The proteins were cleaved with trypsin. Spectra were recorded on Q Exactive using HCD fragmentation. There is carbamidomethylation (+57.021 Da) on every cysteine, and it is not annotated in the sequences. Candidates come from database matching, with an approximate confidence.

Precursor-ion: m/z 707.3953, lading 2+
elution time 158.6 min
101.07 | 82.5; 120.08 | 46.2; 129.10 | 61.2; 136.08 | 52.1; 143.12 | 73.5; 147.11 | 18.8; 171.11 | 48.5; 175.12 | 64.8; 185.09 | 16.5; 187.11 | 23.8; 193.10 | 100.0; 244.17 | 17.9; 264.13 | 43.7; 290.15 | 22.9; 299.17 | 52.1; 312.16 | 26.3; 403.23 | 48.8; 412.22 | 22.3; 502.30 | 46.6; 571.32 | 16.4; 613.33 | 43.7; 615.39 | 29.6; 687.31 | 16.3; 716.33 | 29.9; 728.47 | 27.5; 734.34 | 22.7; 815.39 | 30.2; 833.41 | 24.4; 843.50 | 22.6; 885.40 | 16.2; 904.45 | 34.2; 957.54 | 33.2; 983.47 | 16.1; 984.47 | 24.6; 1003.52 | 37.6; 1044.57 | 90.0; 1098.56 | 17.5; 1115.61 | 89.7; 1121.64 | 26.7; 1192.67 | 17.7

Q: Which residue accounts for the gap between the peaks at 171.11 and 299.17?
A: They sit 128.06 apart, and that matches glutamine (Q) (residue mass 128.06).

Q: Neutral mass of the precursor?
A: 1412.776 Da, i.e. (m/z − 1.00728) × 2.

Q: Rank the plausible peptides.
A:
* GLQASNDLLVLDR (90%)

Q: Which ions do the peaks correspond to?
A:
175.12: y1
290.15: y2
403.23: y3
502.30: y4
728.47: y6
843.50: y7
957.54: y8
1044.57: y9
1115.61: y10
171.11: b2
299.17: b3
613.33: y11-H2O(2+)
143.12: a2
101.07: immonium Q

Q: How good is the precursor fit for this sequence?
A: Taking 707.3884 as the calculated m/z, the error equals +9.7 ppm.